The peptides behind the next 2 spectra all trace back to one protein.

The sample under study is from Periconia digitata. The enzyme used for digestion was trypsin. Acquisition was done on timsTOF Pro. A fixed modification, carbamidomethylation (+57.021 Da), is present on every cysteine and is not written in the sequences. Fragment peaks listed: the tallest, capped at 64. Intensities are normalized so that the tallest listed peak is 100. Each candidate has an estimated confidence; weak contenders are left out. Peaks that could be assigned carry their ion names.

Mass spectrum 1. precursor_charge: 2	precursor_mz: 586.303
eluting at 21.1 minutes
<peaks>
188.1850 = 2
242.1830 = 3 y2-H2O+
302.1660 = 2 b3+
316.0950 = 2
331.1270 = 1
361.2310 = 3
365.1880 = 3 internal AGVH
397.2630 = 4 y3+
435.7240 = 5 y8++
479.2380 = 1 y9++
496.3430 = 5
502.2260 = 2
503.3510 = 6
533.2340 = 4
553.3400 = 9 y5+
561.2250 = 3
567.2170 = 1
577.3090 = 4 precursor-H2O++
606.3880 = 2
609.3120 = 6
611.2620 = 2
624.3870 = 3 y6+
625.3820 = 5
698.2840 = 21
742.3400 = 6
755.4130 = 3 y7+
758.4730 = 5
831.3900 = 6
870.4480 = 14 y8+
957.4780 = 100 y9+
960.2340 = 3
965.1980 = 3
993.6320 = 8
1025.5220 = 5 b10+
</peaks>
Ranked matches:
1. TLSDMAGVHLK, secure, 99%

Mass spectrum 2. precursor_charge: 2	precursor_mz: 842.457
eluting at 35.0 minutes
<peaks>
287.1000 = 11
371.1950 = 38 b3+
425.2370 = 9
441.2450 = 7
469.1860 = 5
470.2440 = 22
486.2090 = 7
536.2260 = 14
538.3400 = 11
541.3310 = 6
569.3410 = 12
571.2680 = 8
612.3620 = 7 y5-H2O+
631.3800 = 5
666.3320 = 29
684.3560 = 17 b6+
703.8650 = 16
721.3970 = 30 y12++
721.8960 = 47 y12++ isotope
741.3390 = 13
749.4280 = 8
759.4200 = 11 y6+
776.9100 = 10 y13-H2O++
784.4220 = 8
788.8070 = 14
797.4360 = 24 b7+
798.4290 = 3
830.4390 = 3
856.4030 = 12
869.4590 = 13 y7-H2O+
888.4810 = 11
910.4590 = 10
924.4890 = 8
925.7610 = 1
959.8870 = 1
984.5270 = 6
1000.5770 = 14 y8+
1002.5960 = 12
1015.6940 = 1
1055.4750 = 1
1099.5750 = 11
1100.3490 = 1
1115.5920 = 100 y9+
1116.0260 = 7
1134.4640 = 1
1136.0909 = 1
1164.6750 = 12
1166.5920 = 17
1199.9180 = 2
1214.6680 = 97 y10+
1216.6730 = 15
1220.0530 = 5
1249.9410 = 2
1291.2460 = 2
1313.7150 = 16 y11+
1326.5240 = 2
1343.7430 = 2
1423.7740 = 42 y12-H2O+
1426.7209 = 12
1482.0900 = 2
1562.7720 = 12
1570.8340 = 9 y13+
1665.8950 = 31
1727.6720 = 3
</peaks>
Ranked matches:
1. IEQVVDIQELEQIK, secure, 99%

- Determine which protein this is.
  UDP-glucose:glycoprotein glucosyltransferase (PDIGIT_LOCUS8399, A0A9W4UGJ6).